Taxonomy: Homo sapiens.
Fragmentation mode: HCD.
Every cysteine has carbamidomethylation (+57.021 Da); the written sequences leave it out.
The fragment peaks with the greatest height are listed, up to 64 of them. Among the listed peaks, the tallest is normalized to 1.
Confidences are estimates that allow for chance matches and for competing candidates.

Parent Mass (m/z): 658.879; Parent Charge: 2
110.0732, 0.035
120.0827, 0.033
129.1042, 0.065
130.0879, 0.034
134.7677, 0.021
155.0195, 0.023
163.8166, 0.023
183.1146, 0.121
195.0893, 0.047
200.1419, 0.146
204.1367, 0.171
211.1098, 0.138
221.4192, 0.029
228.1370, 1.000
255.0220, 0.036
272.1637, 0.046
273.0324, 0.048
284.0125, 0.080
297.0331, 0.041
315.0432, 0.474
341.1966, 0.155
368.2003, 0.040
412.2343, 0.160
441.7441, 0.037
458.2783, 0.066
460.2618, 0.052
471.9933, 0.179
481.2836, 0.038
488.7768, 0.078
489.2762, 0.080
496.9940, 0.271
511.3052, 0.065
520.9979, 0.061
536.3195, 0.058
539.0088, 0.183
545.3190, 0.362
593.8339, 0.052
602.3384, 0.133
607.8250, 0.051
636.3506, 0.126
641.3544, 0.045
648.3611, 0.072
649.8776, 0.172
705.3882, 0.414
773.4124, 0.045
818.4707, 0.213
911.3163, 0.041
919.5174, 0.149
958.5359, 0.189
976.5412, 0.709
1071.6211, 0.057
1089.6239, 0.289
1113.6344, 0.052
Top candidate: INIGTIGHVAHGK (confidence 0.99)
Monoisotopic mass: 1315.7361 Da
Matched intensity: 72%
Bonds covered: 11 of 12
Precursor neutral mass: 1315.743 Da
Order not fixed by the main ion series: G12-K13
What each peak is: 204.1367 -> y2, 341.1966 -> y3, 412.2343 -> y4, 511.3052 -> y5, 648.3611 -> y6, 705.3882 -> y7, 818.4707 -> y8, 919.5174 -> y9, 460.2618 -> y9^2, 976.5412 -> y10, 1089.6239 -> y11, 545.3190 -> y11^2, 602.3384 -> y12^2, 228.1370 -> b2, 488.7768 -> b10^2, 1113.6344 -> b11, 129.1042 -> y1-H2O, 130.0879 -> y1-NH3, 958.5359 -> y10-H2O, 1071.6211 -> y11-H2O, 536.3195 -> y11-H2O^2, 593.8339 -> y12-NH3^2, 211.1098 -> b2-NH3, 481.2836 -> b5-H2O, 200.1419 -> a2, 649.8776 -> precursor-H2O^2, 195.0893 -> GH internal, 272.1637 -> IGT internal, 110.0732 -> immonium H, 489.2762 -> b10^2 isotope